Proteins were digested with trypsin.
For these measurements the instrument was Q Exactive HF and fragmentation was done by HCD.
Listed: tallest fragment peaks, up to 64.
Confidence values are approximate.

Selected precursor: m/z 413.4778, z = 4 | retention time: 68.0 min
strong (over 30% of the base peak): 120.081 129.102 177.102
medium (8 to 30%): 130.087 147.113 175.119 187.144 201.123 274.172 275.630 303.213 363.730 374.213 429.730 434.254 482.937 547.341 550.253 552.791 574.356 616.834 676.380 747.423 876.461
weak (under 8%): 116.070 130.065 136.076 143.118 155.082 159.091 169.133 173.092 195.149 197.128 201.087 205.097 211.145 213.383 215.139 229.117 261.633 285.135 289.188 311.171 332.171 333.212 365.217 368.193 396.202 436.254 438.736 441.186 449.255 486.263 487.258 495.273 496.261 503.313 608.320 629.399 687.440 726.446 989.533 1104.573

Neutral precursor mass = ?
With 1.00728 as the proton mass, (m/z − 1.00728) × 4 = 1649.882 Da.

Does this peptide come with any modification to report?
Negative.

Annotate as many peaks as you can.
y1 175.119; y2 303.213; y3 434.254; y4 547.341; y4++ 274.172; y5 676.380; y6 747.423; y6++ 374.213; y7 876.461; y7++ 438.736; y8 989.533; y8++ 495.273; y10++ 616.834; y11+++ 449.255; y12+++ 482.937; b2 205.097; b10 1104.573; b10++ 552.791; y7-H2O++ 429.730; y8-H2O++ 486.263; y10-NH3++ 608.320; a2 177.102; int EA-CO 173.092; int TL-CO 187.144; int TL-H2O 197.128; int EA 201.087; int DI-CO 201.123; int TL 215.139; int DI 229.117; imm F 120.081

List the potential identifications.
- GFTLKDIEAELMKR (99%)

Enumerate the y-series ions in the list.
y1, y2, y3, y4, y5, y6, y7, y8, y10, y11 and y12.

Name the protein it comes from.
Histidine biosynthesis bifunctional protein HisIE (hisI, A0A1H4RVM8, Maribacter dokdonensis), residues 187 to 200 (shared; other genes: 1).

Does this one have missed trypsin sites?
2, on the C-terminal side of K5 and K13.

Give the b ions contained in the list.
b2 and b10.